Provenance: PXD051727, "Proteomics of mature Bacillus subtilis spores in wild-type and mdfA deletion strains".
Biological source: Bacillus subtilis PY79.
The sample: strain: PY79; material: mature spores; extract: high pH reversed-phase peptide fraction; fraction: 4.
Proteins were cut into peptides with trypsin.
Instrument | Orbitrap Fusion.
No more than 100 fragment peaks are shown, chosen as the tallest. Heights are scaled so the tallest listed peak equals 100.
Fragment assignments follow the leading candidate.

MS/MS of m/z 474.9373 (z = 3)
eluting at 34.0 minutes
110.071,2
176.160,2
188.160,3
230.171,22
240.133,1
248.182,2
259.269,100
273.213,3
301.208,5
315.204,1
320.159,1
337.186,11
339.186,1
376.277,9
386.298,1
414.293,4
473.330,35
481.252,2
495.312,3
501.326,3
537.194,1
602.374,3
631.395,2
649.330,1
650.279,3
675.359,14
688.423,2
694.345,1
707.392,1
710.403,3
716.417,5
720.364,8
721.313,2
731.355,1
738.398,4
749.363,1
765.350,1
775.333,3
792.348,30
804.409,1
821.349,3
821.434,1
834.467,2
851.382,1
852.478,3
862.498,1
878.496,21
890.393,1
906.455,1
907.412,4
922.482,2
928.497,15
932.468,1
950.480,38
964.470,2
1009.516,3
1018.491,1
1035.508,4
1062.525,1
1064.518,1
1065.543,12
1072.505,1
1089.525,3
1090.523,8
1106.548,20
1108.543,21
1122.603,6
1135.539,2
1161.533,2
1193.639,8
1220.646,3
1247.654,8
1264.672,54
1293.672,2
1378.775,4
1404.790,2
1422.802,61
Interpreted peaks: 376.277 y1, 473.330 y2, 707.392 y4, 821.434 y5, 922.482 y6, 1009.516 y7, 1122.603 y8, 301.208 b1, 414.293 b2, 501.326 b3, 602.374 b4, 716.417 b5, 950.480 b7, 804.409 y5-NH3, 932.468 b7-H2O, 273.213 a1, 386.298 a2, 688.423 a5, 1422.802 prec, 230.171 cleaved tag
Proposed sequence: (+229.16)-ALSTNPDPK(+229.16) plus a sodium ion in place of a proton (+21.982 Da), site not determined
Certainty: high
Alternatives: nothing close
Organism: Bacillus subtilis; Observed mass: 1421.790 Da